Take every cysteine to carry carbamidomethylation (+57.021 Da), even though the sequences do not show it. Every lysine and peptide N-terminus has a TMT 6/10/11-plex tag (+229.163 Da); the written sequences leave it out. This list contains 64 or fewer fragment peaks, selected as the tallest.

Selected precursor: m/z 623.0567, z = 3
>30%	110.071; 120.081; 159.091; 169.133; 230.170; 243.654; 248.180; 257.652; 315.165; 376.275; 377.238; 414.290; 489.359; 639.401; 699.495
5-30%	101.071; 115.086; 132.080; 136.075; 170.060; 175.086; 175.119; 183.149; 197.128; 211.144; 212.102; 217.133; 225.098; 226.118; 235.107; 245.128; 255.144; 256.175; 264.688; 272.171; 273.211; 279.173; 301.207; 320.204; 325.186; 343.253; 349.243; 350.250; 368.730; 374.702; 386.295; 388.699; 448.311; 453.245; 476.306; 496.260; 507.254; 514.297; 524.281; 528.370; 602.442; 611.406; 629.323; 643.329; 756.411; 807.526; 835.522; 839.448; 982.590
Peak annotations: [(101.071, "Q immonium"), (120.081, "F immonium"), (159.091, "W immonium"), (230.170, "cleaved tag"), (273.211, "a1"), (301.207, "b1"), (325.186, "internal QPV"), (350.250, "y4 2+"), (376.275, "y1"), (386.295, "a2"), (414.290, "b2"), (489.359, "y2"), (602.442, "y3"), (611.406, "a4"), (639.401, "b4"), (699.495, "y4"), (807.526, "a6"), (835.522, "b6"), (982.590, "b7")]
Rank 1: ALPQPVFWPLLK
Est. probability: 0.99
Theoretical neutral mass: 1866.1537 Da | Precursor mass error: -2.9 ppm | Explained intensity: 47% | Bond coverage: 9 of 11 | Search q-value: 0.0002 | From protein: Pleckstrin homology domain-containing family M member 1 (Plekhm1, Q7TSI1) | Observed mass: 1866.148 Da | Residues whose order the peaks leave open: P3-Q4, P5-V6

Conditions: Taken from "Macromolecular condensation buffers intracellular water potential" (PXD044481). The sample was taken from Mus musculus. The protease used was trypsin. Fragmentation was carried out by HCD, with Q Exactive as the instrument.